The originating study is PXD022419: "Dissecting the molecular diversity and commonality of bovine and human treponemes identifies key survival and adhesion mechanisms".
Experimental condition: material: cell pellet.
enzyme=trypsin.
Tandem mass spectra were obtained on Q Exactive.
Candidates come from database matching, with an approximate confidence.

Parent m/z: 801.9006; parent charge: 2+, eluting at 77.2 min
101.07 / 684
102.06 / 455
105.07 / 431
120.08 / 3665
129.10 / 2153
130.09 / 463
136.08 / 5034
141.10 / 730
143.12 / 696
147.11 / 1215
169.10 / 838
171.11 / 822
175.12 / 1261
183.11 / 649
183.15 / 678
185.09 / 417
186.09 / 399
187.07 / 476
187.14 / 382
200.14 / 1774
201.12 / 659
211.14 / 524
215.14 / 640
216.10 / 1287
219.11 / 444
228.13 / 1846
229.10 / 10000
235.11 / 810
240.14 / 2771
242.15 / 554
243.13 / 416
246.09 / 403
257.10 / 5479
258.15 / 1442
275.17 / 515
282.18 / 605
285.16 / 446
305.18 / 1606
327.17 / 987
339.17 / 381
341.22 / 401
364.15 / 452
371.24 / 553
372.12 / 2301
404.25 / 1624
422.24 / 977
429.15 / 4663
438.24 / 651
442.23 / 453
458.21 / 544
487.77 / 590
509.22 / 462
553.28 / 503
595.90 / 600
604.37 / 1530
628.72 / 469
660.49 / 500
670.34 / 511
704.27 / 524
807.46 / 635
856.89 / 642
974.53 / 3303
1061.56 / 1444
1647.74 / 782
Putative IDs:
1) C(+39.99)IDGLSPAAMSIVGTK: moderate
Observed mass: 1601.787 Da
Assigned peaks:
147.11  y1
305.18  y3
404.25  y4
604.37  y6
974.53  y10
487.77  y10++
1061.56  y11
257.10  b2
372.12  b3
429.15  b4
129.10  y1-H2O
130.09  y1-NH3
229.10  a2
141.10  internal-PA-CO
143.12  internal-GL-CO
169.10  internal-PA
171.11  internal-GL
183.11  internal-LS-H2O
185.09  internal-SP
201.12  internal-LS
240.14  internal-PAA
258.15  internal-GLS
327.17  internal-SPAA
458.21  internal-PAAMS